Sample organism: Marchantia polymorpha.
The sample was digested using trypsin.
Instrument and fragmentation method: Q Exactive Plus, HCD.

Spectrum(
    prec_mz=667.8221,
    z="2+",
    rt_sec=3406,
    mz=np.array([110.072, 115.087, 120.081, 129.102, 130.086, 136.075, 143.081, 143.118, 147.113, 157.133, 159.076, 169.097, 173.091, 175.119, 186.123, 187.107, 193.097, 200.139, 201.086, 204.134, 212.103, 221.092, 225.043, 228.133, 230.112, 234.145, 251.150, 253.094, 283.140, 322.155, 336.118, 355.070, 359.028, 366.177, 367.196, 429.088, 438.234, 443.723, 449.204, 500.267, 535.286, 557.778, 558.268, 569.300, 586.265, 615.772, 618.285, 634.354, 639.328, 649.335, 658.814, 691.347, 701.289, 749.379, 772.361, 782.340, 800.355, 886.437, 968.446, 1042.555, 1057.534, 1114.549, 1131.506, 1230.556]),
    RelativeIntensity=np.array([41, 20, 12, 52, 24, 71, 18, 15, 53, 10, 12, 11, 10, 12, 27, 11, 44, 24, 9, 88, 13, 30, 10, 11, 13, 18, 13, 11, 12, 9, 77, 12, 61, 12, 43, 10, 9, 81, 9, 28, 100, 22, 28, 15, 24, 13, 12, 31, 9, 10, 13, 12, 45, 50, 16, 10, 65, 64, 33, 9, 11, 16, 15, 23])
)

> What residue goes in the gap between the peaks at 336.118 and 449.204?
The separation is 113.086, consistent with leucine or isoleucine (L/I) at residue mass 113.084.

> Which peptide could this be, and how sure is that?
GYDLHDVPAYGK
Reliability: 99%

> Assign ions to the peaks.
imm. H 110.072, y1-H2O+ 129.102, y1-NH3+ 130.086, imm. Y 136.075, y1+ 147.113, internal PA 169.097, y2-H2O+ 186.123, y2-NH3+ 187.107, a2+ 193.097, y2+ 204.134, b2+ 221.092, internal LH 251.150, internal HD 253.094, b3+ 336.118, internal DLH 366.177, y3+ 367.196, y4+ 438.234, y8++ 443.723, b4+ 449.204, y9++ 500.267, y5+ 535.286, y10++ 557.778, a5+ 558.268, b5+ 586.265, y6+ 634.354, precursor-H2O++ 658.814, b6+ 701.289, y7+ 749.379, a7+ 772.361, b7-H2O+ 782.340, b7+ 800.355, y8+ 886.437, b9+ 968.446, y10+ 1114.549, b10+ 1131.506

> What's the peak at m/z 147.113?
m/z 147.113 is due to y1+, that is, the last residue (K), charge 1+.

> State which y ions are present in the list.
y1, y2, y3, y4, y5, y6, y7, y8, y9 and y10.